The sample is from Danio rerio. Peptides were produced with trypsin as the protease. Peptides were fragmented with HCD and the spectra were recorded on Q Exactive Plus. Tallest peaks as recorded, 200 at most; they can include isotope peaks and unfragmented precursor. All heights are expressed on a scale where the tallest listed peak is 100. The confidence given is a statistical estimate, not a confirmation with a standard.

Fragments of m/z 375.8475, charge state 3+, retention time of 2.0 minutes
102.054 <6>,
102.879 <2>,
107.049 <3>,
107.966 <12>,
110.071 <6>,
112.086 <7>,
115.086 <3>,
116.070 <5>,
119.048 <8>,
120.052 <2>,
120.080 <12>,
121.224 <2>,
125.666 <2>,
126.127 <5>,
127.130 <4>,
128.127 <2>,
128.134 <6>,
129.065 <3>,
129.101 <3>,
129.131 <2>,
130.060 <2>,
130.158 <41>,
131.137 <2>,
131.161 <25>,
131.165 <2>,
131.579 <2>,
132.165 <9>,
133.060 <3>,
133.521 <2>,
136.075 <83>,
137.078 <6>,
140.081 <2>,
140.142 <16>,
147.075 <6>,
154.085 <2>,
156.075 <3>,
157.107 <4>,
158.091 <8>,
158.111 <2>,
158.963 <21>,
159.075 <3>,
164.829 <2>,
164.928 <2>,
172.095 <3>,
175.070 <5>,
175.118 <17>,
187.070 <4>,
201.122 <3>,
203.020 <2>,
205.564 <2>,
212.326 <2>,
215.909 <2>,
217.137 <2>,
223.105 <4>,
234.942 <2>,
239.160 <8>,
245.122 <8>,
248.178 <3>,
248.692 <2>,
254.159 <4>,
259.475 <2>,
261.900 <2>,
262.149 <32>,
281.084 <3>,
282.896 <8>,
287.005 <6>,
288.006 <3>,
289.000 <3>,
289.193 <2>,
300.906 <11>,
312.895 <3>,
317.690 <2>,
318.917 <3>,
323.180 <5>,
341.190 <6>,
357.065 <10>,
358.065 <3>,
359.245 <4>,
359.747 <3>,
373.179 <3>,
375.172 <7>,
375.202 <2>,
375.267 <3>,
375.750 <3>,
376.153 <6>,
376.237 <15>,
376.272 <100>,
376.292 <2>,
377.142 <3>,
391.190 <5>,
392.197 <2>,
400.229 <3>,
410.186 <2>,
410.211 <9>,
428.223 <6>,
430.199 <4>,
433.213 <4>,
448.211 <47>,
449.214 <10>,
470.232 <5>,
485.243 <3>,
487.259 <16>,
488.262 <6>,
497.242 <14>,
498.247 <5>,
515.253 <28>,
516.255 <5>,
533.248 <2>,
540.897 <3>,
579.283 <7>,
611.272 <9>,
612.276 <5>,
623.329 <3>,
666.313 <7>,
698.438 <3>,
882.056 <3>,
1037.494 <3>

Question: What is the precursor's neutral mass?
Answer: That works out to 1124.521 Da: (m/z − 1.00728) × 3.

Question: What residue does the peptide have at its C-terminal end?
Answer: R (arginine).

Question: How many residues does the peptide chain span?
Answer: It has 10 residues.

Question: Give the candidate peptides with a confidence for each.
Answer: RPSSSYGESR
Assignment confidence: 0.99
Also possible: n/a

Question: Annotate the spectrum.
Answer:
175.118 → y(1)
262.149 → y(2)
131.579 → y(2)^2
391.190 → y(3)
448.211 → y(4)
611.272 → y(5)
254.159 → b(2)
341.190 → b(3)
428.223 → b(4)
515.253 → b(5)
157.107 → y(1)-H2O
158.091 → y(1)-NH3
245.122 → y(2)-NH3
373.179 → y(3)-H2O
430.199 → y(4)-H2O
323.180 → b(3)-H2O
410.211 → b(4)-H2O
497.242 → b(5)-H2O
400.229 → a(4)
487.259 → a(5)
147.075 → internal SS-CO
159.075 → internal GE-CO
175.070 → internal SS
187.070 → internal GE
102.054 → imm(E)
112.086 → imm(R-NH3)
136.075 → imm(Y)
126.127 → reporter ion
127.130 → reporter ion
128.127 → reporter ion
128.134 → reporter ion
129.131 → reporter ion
131.137 → reporter ion
137.078 → imm(Y) isotope
392.197 → y(3) isotope
449.214 → y(4) isotope
488.262 → a(5) isotope
498.247 → b(5)-H2O isotope
516.255 → b(5) isotope
612.276 → y(5) isotope

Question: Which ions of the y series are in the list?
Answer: y1, y2, y3, y4 and y5.

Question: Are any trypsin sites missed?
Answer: There are none.

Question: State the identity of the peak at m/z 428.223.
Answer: m/z 428.223 represents b(4), namely the first 4 residues (RPSS), charge 1+.

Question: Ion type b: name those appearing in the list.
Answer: b2, b3, b4 and b5.